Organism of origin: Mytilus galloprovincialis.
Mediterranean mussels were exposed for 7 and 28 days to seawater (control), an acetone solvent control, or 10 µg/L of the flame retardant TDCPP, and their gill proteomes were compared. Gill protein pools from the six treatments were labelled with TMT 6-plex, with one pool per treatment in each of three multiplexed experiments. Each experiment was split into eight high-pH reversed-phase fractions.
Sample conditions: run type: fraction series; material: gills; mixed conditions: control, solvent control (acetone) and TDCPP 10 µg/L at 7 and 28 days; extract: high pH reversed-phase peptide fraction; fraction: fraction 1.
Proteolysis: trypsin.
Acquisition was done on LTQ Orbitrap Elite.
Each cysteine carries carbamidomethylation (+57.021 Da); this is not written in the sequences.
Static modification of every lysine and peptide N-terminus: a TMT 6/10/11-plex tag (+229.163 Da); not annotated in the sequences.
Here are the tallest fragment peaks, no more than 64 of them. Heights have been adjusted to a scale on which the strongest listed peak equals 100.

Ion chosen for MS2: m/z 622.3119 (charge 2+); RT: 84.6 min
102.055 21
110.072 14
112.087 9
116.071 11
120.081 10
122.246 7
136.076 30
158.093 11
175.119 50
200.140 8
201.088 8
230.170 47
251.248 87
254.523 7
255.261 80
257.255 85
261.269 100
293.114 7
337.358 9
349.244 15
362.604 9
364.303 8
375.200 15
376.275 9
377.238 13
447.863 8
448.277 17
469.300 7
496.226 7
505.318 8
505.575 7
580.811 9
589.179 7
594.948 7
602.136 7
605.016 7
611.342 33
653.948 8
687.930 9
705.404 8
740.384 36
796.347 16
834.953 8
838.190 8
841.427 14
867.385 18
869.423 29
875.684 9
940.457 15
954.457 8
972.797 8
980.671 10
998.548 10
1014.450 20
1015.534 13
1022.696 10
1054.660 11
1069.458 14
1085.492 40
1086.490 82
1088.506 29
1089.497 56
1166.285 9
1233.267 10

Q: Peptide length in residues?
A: 8 residues.

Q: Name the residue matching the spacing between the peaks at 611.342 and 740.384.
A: Peak-to-peak difference 129.042; matches glutamate (E), residue mass 129.043.

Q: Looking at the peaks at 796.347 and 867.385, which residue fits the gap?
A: The step is 71.038; alanine (A) has residue mass 71.037 and matches it.

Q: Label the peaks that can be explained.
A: 102.055 [imm(E)], 112.087 [imm(R-17)], 120.081 [imm(F)], 136.076 [imm(Y)], 158.093 [y1-17], 175.119 [y1], 230.170 [whole tag], 349.244 [a1], 375.200 [y3], 377.238 [b1], 448.277 [b2], 611.342 [b3], 740.384 [b4], 796.347 [y6], 841.427 [a5], 867.385 [y7], 869.423 [b5], 940.457 [b6]

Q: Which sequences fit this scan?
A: FAYEEAER
Certainty: almost certain

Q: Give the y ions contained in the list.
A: y1, y3, y6 and y7.

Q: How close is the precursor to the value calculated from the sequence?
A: The expected m/z is 622.3115, making the error +0.7 ppm.